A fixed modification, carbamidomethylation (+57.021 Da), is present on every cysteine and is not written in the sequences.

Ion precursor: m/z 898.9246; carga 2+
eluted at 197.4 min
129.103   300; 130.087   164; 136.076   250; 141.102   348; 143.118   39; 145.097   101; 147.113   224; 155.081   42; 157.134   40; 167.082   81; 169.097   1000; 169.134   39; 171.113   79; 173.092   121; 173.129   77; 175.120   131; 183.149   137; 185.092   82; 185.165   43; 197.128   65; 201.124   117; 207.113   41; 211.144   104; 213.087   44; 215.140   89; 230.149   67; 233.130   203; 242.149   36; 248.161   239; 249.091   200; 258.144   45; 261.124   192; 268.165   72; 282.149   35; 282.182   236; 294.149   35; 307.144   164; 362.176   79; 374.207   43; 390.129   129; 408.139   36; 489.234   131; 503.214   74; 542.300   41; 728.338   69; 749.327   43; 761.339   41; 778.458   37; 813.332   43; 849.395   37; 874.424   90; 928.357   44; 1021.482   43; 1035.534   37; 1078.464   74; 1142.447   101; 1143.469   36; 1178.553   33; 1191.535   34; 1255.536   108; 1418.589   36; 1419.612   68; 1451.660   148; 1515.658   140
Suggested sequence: PALPYLDVDMM(+15.99)DICK [55%] or PALPYLDVDM(+15.99)MDICK [35%]
Too few site-determining ions to place the modification firmly.
Peak identities (first sequence): b2 (169.097) | a2 (141.102) | y1-H2O (129.103) | Y immonium (136.076) | b3 (282.182) | y1 (147.113) | int PY-CO (233.130) | int PY (261.124) | y2 (307.144) | y1-NH3 (130.087) | y12-CH4SO (1451.660) | y12 (1515.658) | int LP-CO (183.149) | int PYLD (489.234) | y10 (1255.536) | int LP (211.144) | y9 (1142.447) | y7 (928.357) | y6 (813.332) | int LPY (374.207) | y12-H2O^2 (749.327) | b5 (542.300) | y10-CH4SO (1191.535)

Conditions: Species sampled: Homo sapiens. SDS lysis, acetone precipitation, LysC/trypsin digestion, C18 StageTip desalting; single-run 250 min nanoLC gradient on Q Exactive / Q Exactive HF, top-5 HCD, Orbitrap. The sample: material: cell line; strain: OVCAR3. Protein digestion was performed with trypsin. Ions fragmented via HCD.